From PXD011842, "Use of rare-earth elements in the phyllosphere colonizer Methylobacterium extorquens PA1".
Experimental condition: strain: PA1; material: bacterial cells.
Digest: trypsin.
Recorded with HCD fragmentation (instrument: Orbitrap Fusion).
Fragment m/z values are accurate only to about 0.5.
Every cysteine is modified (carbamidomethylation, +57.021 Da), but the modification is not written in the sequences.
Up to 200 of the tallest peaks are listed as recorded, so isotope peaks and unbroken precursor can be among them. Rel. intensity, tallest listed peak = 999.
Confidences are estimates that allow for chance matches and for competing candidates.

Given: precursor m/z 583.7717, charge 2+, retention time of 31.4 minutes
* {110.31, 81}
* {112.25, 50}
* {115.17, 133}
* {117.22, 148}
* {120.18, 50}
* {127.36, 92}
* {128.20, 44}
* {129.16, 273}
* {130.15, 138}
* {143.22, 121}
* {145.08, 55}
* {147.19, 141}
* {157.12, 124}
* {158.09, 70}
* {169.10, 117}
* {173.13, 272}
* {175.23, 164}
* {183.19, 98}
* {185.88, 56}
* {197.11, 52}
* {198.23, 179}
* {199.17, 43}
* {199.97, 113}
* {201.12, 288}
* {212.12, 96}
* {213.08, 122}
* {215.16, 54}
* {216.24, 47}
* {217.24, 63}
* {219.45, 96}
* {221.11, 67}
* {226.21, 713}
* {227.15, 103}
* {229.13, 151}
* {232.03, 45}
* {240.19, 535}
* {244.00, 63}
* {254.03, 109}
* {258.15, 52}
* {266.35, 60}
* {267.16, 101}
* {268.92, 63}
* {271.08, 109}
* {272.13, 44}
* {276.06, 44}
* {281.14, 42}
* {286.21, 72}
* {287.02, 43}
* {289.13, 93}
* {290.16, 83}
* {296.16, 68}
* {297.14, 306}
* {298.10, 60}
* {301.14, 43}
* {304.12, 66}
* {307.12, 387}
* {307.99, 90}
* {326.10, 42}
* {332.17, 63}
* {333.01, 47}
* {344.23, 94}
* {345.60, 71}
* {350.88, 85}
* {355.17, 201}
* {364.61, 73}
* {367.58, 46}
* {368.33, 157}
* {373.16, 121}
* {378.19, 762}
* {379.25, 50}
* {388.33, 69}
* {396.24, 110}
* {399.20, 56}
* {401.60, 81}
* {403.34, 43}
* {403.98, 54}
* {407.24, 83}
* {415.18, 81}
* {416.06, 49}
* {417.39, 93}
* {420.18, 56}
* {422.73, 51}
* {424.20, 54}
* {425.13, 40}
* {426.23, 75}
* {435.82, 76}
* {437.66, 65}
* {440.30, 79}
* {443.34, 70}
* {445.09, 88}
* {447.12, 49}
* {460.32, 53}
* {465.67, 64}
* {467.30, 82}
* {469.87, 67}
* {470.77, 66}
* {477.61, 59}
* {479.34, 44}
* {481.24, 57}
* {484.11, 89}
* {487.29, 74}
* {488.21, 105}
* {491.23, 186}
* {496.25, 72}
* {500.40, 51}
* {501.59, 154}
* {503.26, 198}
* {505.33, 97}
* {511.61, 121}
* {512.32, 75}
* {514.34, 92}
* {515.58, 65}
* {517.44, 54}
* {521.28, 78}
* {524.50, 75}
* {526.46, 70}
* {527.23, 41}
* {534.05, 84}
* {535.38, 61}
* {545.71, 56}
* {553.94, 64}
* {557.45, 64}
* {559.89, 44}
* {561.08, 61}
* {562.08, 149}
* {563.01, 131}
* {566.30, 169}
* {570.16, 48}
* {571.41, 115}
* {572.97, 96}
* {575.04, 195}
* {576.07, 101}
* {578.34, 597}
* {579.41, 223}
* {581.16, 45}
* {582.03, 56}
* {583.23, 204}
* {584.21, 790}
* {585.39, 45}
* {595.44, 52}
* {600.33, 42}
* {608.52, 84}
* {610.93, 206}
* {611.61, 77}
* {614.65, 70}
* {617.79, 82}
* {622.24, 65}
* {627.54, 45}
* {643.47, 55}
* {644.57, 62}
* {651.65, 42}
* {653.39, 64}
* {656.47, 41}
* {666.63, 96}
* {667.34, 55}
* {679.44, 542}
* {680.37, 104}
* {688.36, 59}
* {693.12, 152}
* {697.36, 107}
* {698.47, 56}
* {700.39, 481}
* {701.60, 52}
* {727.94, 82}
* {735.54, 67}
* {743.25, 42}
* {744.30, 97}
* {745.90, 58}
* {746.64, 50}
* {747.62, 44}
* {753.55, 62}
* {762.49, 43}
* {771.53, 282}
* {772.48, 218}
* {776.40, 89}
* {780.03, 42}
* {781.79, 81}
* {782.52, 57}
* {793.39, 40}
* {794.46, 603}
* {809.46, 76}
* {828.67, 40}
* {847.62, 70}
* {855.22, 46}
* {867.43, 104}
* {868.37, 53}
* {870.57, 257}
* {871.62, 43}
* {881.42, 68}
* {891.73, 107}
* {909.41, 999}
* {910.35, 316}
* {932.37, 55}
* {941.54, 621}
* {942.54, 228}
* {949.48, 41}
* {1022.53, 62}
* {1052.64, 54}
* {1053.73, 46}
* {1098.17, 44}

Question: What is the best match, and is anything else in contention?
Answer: GSLDDTSIACK
P(correct): 99%
Competing matches: none close

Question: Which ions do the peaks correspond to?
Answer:
ion	m/z
y_1-H2O	129.16
b_2	145.08
y_1	147.19
b_3-H2O	240.19
b_3	258.15
y_2-H2O	289.13
y_2	307.12
b_4-H2O	355.17
b_4	373.16
y_3	378.19
y_3 iso1	379.25
b_5	488.21
y_4	491.23
precursor-H2O(2+)	575.04
y_5	578.34
y_5 iso1	579.41
y_6	679.44
y_6 iso1	680.37
y_7-H2O	776.40
y_7	794.46
y_8	909.41
y_8 iso1	910.35
y_9	1022.53

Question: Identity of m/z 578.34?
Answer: m/z 578.34: y_5, the last 5 residues (SIACK), charge 1+.

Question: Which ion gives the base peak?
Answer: Identity of m/z 909.41: y_8 - the last 8 residues (DDTSIACK), charge 1+.

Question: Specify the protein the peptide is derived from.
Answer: OsmC family protein (BK022_15310, A0A1S1NZ19), residues 32 to 42; it is shared, with other genes numbering 1.